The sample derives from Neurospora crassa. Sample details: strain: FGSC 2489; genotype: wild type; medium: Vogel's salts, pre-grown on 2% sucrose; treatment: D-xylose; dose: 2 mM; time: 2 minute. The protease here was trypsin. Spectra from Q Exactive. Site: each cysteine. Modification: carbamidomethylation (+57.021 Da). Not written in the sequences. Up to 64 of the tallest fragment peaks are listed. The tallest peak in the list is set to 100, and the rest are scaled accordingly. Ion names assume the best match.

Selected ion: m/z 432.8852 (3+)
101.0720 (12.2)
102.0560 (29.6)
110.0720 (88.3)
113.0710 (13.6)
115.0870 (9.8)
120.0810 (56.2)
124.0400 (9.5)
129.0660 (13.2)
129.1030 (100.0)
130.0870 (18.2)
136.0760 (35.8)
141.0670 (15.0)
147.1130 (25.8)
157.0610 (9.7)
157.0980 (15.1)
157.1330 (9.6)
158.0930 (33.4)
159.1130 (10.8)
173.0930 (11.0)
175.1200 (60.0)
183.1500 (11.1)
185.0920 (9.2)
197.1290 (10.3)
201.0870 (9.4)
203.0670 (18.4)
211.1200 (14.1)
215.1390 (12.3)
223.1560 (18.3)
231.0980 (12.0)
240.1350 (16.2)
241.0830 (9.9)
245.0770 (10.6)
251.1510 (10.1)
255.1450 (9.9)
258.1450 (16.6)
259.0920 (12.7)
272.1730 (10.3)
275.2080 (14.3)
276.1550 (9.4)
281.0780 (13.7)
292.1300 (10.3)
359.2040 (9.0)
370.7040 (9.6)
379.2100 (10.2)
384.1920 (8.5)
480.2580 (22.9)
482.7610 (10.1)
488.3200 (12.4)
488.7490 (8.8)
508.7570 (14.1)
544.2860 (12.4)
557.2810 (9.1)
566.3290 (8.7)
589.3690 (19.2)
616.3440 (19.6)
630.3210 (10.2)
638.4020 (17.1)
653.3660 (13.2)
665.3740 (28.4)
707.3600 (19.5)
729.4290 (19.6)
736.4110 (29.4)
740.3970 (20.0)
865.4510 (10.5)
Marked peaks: y(1) +K at 147.1130, y(2) +K at 275.2080, y(4) +YQ at 566.3290, y(5) +S at 653.3660, y(6) +S at 740.3970, y(6)^2 at 370.7040, y(1)-H2O at 129.1030, y(1)-NH3 at 130.0870, y(8)-H2O^2 at 482.7610, a(2) at 158.0930, immonium Q at 101.0720, immonium E at 102.0560, immonium Y at 136.0760
Best candidate: NAEELSSYQKK
Estimated confidence: 0.99
Competing matches: nothing close
Modifications: none | Theoretical neutral mass: 1295.6357 Da | Precursor mass error: -1.5 ppm | Cleavages seen: 5 of 10 | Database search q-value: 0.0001 | Source protein: Proteasome subunit alpha type (pca-6, Q1K6X9) | Protein positions: 52-62 | Observed mass: 1295.634 Da